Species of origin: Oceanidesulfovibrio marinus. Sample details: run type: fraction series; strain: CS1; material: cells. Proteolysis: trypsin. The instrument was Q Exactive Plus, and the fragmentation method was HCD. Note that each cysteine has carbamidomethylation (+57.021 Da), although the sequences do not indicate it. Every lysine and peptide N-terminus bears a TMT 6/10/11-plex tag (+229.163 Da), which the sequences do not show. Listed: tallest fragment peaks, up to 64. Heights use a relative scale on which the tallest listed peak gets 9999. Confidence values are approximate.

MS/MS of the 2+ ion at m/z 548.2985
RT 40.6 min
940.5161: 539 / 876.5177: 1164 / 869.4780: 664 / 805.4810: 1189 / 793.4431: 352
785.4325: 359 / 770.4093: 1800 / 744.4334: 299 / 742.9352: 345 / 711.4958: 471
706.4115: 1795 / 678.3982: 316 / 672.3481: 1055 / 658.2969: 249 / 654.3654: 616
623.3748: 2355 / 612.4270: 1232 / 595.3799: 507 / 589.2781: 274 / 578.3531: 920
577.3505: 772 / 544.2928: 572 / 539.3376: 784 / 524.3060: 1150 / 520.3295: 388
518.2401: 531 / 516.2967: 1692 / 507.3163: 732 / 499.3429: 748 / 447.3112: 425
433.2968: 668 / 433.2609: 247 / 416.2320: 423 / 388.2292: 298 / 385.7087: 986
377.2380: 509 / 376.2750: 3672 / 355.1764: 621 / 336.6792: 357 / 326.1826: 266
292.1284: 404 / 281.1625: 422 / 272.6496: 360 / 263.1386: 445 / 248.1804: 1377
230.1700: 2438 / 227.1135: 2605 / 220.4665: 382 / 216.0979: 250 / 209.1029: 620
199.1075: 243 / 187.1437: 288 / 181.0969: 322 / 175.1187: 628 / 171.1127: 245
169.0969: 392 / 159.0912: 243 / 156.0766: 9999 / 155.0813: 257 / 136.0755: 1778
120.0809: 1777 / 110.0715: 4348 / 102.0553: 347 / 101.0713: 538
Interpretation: FFVM(+15.99)VAH (prob. 99%)
Modified residues: oxidation on M4 | Formula: C50[13C]4H79N10[15N]O11S | Monoisotopic mass: 1094.5786 Da | Precursor error: +3.5 ppm | Explained intensity: 57% | Bond coverage: 6 of 6 | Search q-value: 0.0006 | From protein: Nicotinate-nucleotide--dimethylbenzimidazole phosphoribosyltransferase (cobT, A0A6P1ZD86) | Protein positions: 295-301 | Precursor neutral mass: 1094.582 Da | Cleavage: one end was not made by the enzyme
Ions assigned:
940.5161: 539 b6 / 876.5177: 1164 b6-CH4SO / 869.4780: 664 b5 / 805.4810: 1189 b5-CH4SO / 793.4431: 352 ?
785.4325: 359 ? / 770.4093: 1800 b4 / 744.4334: 299 ? / 742.9352: 345 ? / 711.4958: 471 ?
706.4115: 1795 b4-CH4SO / 678.3982: 316 ? / 672.3481: 1055 ? / 658.2969: 249 ? / 654.3654: 616 ?
623.3748: 2355 b3 / 612.4270: 1232 ? / 595.3799: 507 a3 / 589.2781: 274 ? / 578.3531: 920 ?
577.3505: 772 ? / 544.2928: 572 ? / 539.3376: 784 ? / 524.3060: 1150 b2 / 520.3295: 388 ?
518.2401: 531 ? / 516.2967: 1692 p-CH4SO++ / 507.3163: 732 ? / 499.3429: 748 ? / 447.3112: 425 ?
433.2968: 668 ? / 433.2609: 247 ? / 416.2320: 423 ? / 388.2292: 298 ? / 385.7087: 986 ?
377.2380: 509 b1 / 376.2750: 3672 ? / 355.1764: 621 ? / 336.6792: 357 ? / 326.1826: 266 y3
292.1284: 404 ? / 281.1625: 422 ? / 272.6496: 360 ? / 263.1386: 445 ? / 248.1804: 1377 ?
230.1700: 2438 intact tag / 227.1135: 2605 y2 / 220.4665: 382 ? / 216.0979: 250 ? / 209.1029: 620 y2-H2O
199.1075: 243 ? / 187.1437: 288 ? / 181.0969: 322 ? / 175.1187: 628 ? / 171.1127: 245 int(VA)
169.0969: 392 ? / 159.0912: 243 ? / 156.0766: 9999 y1 / 155.0813: 257 ? / 136.0755: 1778 ?
120.0809: 1777 imm. F / 110.0715: 4348 imm. H / 102.0553: 347 ? / 101.0713: 538 ?